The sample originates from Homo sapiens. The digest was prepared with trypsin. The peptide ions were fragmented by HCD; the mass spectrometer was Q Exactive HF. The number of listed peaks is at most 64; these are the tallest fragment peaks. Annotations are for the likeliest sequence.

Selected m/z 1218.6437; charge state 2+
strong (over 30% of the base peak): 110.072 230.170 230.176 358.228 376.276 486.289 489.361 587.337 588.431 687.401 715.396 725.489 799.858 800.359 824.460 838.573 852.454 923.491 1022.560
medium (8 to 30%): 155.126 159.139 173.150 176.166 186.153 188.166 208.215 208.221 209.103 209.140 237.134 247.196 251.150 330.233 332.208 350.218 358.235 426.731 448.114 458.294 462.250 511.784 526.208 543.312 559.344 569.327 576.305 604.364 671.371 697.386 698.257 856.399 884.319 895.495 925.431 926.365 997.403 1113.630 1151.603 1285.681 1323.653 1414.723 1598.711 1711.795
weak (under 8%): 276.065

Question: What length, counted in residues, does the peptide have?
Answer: It has 17 residues.

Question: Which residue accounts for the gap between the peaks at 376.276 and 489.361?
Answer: Peak-to-peak difference 113.085; matches leucine or isoleucine (L/I), residue mass 113.084.

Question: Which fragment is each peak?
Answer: immonium H at 110.072, internal HA at 209.103, internal HV-CO at 209.140, intact tag at 230.170, internal HV at 237.134, internal IH at 251.150, internal DC[Carbamidomethyl] at 276.065, a1 at 330.233, internal IHV at 350.218, b1 at 358.228, y1 at 376.276, internal GDC[Carbamidomethyl]D at 448.114, a2 at 458.294, b2 at 486.289, y2 at 489.361, internal C[Carbamidomethyl]DIH at 526.208, a3 at 559.344, b3-H2O at 569.327, b8^2 at 576.305, b3 at 587.337, y3 at 588.431, a4 at 687.401, b4-H2O at 697.386, b4 at 715.396, y4 at 725.489, b12^2 at 799.858, b12^2 M+1 at 800.359, a5 at 824.460, y5 at 838.573, b5 at 852.454, b13^2 at 856.399, a6 at 895.495, b6 at 923.491, b7 at 1022.560, y7 at 1113.630, b8 at 1151.603, y9 at 1285.681, b10 at 1323.653, y10 at 1414.723, b12 at 1598.711, b13 at 1711.795

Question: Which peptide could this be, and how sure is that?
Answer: [TMT6plex]-QQTQHAVEGDC[Carbamidomethyl]DIHVLK[TMT6plex]
Match confidence: 99%
Other possibilities: none found

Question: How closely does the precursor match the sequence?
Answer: The theoretical value, m/z 1218.6389, yields a relative error of +3.9 ppm.

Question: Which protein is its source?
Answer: Alpha-2-HS-glycoprotein (AHSG, P12763, Bos taurus), residues 104 to 120.

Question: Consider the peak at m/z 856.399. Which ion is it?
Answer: m/z 856.399 represents b13^2, namely the first 13 residues (QQTQHAVEGDCDI), charge 2+.